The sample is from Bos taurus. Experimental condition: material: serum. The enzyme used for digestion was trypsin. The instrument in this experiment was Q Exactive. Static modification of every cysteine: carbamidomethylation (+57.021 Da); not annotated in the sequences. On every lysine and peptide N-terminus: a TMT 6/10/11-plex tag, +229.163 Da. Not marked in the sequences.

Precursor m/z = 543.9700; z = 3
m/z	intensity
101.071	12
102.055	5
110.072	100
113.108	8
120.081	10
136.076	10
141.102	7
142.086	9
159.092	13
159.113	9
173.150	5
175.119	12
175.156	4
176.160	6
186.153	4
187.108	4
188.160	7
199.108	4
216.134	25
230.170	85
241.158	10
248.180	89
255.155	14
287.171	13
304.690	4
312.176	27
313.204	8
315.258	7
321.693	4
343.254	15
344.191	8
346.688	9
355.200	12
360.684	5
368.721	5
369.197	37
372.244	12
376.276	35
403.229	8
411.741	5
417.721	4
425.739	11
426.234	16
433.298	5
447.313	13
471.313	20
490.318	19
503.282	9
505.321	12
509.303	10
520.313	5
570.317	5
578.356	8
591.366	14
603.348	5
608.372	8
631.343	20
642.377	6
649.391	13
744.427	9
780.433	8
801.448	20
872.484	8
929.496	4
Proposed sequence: AAHNNLMAMAK
Probability: 0.99
Could also be: none in contention
Formula: C64[13C]8H122N18[15N]2O18S2
Monoisotopic mass: 1628.8896 Da
Intensity explained: 41%
Bond coverage: 9 of 10
Source protein: Complement component 4A (C4A, A0AAA9S3H4)
Residues the ladder does not order: A1-A2
Assigned peaks:
m/z 110.072: imm H
m/z 230.170: intact tag
m/z 255.155: b3²⁺
m/z 312.176: b4²⁺
m/z 360.684: b5-NH3²⁺
m/z 369.197: b5²⁺
m/z 372.244: b2
m/z 376.276: y1
m/z 425.739: b6²⁺
m/z 447.313: y2
m/z 509.303: b3
m/z 578.356: y3
m/z 649.391: y4
m/z 780.433: y5